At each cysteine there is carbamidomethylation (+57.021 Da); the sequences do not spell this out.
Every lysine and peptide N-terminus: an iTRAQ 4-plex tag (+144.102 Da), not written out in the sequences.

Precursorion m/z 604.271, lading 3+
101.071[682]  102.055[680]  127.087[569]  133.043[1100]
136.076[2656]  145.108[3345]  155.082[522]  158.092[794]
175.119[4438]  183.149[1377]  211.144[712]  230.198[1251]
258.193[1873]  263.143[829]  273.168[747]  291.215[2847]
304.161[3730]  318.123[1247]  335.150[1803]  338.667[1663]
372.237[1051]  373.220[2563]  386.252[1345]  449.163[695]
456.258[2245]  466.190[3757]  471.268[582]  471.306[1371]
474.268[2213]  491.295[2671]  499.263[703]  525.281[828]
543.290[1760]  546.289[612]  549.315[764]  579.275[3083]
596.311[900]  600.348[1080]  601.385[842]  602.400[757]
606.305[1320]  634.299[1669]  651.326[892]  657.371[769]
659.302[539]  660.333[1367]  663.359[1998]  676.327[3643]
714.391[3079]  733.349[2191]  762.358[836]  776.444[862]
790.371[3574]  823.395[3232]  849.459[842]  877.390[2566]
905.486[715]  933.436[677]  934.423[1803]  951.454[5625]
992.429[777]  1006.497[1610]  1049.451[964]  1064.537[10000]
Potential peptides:
1. IDTCQGDSGGPLMCR, 99%
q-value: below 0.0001
Source protein: Acrosin (Acr, P23578)
Protein's organism: Mus musculus
Neutral mass: 1809.791 Da
Residues whose order the peaks leave open: D7-S8
Labelled peaks: immonium Q = 101.071, GP-CO internal = 127.087, immonium C(cam) = 133.043, tag ion = 145.108, GP internal = 155.082, y1-NH3 = 158.092, y1 = 175.119, PL-CO internal = 183.149, PL internal = 211.144, a1 = 230.198, b1 = 258.193, y2-NH3 = 318.123, y2 = 335.150, y5^2+ = 338.667, b2 = 373.220, y3-NH3 = 449.163, b3-H2O = 456.258, y3 = 466.190, b3 = 474.268, y4 = 579.275, a4 = 606.305, b4 = 634.299, y5-NH3 = 659.302, y5 = 676.327, y6 = 733.349, b5 = 762.358, y7 = 790.371, y9 = 992.429, y10 = 1049.451

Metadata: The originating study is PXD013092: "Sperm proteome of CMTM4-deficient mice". This sample is of Mus musculus origin. Recorded for this sample: material: sperm; itraq mix: Cmtm4 knockout and wild type. Digestion of the proteins employed trypsin. What were the spectra measured on? Q Exactive.